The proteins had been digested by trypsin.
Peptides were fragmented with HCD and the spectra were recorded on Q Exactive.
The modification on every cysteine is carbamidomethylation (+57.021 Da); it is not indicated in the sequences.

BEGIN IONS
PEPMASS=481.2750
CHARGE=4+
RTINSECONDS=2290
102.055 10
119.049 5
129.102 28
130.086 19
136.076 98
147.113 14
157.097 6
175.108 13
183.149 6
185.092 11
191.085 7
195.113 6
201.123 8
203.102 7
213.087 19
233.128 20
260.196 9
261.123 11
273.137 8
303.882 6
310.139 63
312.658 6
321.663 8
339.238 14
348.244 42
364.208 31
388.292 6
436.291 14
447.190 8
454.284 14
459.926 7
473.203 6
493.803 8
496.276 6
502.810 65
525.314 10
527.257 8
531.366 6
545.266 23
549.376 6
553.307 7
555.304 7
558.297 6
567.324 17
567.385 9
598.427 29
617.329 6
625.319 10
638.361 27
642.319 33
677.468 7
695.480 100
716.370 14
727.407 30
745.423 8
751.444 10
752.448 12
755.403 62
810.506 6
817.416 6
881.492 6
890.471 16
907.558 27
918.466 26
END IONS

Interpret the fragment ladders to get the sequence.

A precursor at m/z 481.2750 with charge 4+ means a neutral mass of 1921.071 Da.

Starting from water plus a proton (19.018), the y series reads from the C-terminus:
y1 147.113: +128.095 = K
y2 260.196: +113.083 = L/I
y3 388.292: +128.096 = K
y5 598.427: +210.135 = perhaps L/I + P (order unknown)
y6 695.480: +97.053 = P
y7 810.506: +115.026 = D
y8 907.558: +97.052 = P
Delta mass, final y ion to intact peptide (MH+): 1014.52 = residues left unassigned

b ladder, starting at 1.007 for a proton, read from the N-terminus:
b2 203.102: +202.095 = perhaps A + M, or T + T (order unknown)
b? 545.266: +342.164 = perhaps R + W (order unknown)
b? 642.319: +97.053 = P
b? 755.403: +113.084 = L/I
b? 918.466: +163.063 = Y

From b 918.466, y 907.558 and the neutral mass: 97.06 = P

These singly charged ions give only part of the sequence: (202.095 Da)(342.164 Da)PLYPPDP(210.135 Da)KLK. Any L could be I.

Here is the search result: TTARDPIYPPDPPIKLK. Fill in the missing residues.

202.095 = TT (calculated 202.095)
342.164 = ARD (calculated 342.165)
210.135 = PI (calculated 210.137)
Calculated mass 1921.067 Da; observed 1921.071 Da.

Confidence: very strong, 99%
Fragment ions:
y1-H2O 129.10
y1-NH3 130.09
Imm-Y 136.08
y1 147.11
a2 175.11
b2-H2O 185.09
PP internal 195.11
b2 203.10
DP internal 213.09
YP-CO internal 233.13
y2 260.20
YP internal 261.12
b5^2+ 273.14
PPD internal 310.14
b6-H2O^2+ 312.66
b6^2+ 321.66
PIK internal 339.24
y6^2+ 348.24
y3 388.29
PPIK internal 436.29
y8^2+ 454.28
YPPD internal 473.20
y9-H2O^2+ 493.80
y9^2+ 502.81
b5-H2O 527.26
b5 545.27
PPIKL internal 549.38
y5 598.43
PPDPPI internal 617.33
b6 642.32
y6 695.48
a7 727.41
b7 755.40
y7 810.51
a8 890.47
y8 907.56
b8 918.47
Likely also present: M[Oxidation]ALDIEIATYRK (3+), giving b4 447.19, y4 567.32, y5 638.36, y6 751.44